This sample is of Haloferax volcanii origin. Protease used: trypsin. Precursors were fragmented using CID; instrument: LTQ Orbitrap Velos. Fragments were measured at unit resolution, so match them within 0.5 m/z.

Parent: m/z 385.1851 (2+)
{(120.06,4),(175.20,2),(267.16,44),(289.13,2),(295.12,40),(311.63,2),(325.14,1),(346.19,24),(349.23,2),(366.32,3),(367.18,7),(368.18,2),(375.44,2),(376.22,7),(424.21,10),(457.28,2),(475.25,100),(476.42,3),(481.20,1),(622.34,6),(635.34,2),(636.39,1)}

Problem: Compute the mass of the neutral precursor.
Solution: M = (m/z − 1.00728) × 2 = 768.356 Da.

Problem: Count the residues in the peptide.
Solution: 7 residues.

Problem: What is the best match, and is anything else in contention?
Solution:
1. FFEGGGR [near certain]

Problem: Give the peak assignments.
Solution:
y1 175.20
y3 289.13
y4 346.19
y5 475.25
y6 622.34
b2 295.12
b3 424.21
b4 481.20
y5-H2O 457.28
a2 267.16
precursor-H2O++ 376.22
y5 isotope 476.42

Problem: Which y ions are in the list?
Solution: y1, y3, y4, y5 and y6.

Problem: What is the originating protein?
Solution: A-type ATP synthase subunit I (FQA18_05205, A0A6C0UN68), residues 712 to 718 (shared; other genes: 1).

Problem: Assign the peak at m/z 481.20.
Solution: Peak at m/z 481.20, assigned b4: the first 4 residues (FFEG), charge 1+.